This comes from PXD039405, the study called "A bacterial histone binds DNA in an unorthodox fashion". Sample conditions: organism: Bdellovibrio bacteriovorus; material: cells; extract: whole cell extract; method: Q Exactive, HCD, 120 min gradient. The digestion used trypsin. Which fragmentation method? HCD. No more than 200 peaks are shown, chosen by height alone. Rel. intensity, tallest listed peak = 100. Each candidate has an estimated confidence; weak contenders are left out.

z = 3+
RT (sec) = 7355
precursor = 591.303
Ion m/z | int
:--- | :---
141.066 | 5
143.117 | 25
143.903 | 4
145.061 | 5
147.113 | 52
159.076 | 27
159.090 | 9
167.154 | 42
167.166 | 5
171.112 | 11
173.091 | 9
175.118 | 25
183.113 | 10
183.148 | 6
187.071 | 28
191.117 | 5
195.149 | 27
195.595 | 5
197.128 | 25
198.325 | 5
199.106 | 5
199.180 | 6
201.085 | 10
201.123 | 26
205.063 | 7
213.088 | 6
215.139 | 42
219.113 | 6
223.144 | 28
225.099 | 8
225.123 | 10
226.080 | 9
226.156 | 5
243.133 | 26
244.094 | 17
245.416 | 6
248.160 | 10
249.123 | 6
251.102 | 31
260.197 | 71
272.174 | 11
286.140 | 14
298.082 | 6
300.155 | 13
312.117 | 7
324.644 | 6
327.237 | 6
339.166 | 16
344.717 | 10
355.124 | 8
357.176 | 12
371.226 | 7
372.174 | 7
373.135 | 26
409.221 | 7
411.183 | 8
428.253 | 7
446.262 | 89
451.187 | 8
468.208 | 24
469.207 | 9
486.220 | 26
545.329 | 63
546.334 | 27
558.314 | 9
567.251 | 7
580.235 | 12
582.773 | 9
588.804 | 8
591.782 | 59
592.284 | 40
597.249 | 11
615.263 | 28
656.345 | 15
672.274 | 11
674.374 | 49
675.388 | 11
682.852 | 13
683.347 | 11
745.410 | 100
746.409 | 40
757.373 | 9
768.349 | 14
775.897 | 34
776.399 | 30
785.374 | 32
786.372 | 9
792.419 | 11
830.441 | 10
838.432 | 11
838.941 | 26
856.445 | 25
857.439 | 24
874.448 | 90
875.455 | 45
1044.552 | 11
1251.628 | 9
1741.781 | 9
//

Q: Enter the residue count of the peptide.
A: 16 residues long.

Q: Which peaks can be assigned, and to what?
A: {"143.117": "int(LG-CO)", "147.113": "y(1)", "159.076": "int(GE-CO)", "171.112": "int(LG)", "173.091": "int(EA-CO)", "187.071": "int(GE)", "201.085": "int(EA)", "215.139": "a(2)", "225.123": "b(2)-H2O", "226.080": "int(NE-H2O)", "243.133": "b(2)", "244.094": "int(NE)", "260.197": "y(2)", "286.140": "int(EVG)", "300.155": "int(ELG)", "339.166": "b(3)-H2O", "355.124": "int(NEE-H2O)", "357.176": "b(3)", "371.226": "y(3)-H2O", "372.174": "int(EEL)", "373.135": "int(NEE)", "428.253": "y(4)-H2O", "446.262": "y(4)", "468.208": "b(4)-H2O", "469.207": "b(4)-H2O isotope", "486.220": "b(4)", "545.329": "y(5)", "546.334": "y(5) isotope", "597.249": "b(5)-H2O", "615.263": "b(5)", "674.374": "y(6)", "745.410": "y(7)", "746.409": "y(7) isotope", "757.373": "a(7)", "768.349": "b(7)-NH3", "785.374": "b(7)", "786.372": "b(7) isotope", "856.445": "y(8)-H2O", "874.448": "y(8)", "875.455": "y(8) isotope", "1044.552": "y(10)"}

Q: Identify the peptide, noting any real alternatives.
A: ELNEELGIEAEVGELK
Certainty: high, 99%
Runners-up: none close

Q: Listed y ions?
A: y1, y2, y4, y5, y6, y7, y8 and y10.